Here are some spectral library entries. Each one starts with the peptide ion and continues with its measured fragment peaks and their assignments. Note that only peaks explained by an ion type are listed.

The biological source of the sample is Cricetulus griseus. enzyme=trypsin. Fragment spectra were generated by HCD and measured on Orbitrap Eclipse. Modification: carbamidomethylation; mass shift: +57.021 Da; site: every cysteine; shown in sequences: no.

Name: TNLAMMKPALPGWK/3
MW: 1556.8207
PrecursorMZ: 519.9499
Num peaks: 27
147.113 11 y1
157.134 6 int LA-CO
159.092 11 immonium W
185.129 7 int LA
199.072 8 b2-NH3
200.140 7 int NL-CO
203.085 6 int AM
216.098 57 b2
228.135 6 int NL
244.137 7 y4 2+
260.143 15 int MK
316.169 11 y2-NH3
329.183 11 b3
341.161 6 int PGW
383.194 9 b4-NH3
384.725 17 y7 2+
448.772 12 y8 2+
487.267 62 y4
579.813 26 y10 2+
600.352 8 y5
615.332 45 y11 2+
671.873 40 y12 2+
720.382 7 y13-NH3 2+
728.896 14 y13 2+
768.441 100 y7
896.536 15 y8
1027.576 9 y9
How sure: high, 99%

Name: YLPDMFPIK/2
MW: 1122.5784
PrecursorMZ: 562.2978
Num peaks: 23
120.081 5 immonium F
129.102 4 y1-H2O
130.086 3 y1-NH3
136.076 98 immonium Y
147.113 9 y1
183.150 2 int LP-CO
185.092 3 int PD-CO
211.145 3 int LP
213.087 8 int PD
249.160 81 a2
277.155 15 b2
339.240 2 y3-H2O
344.128 7 int PDM
357.251 31 y3
424.224 91 y7 2+
480.766 2 y8 2+
491.197 9 int PDMF
504.319 7 y4
588.250 6 int PDMFP
635.360 18 y5
701.334 6 int PDMFPI
750.387 19 y6
847.439 100 y7
How sure: high, 99%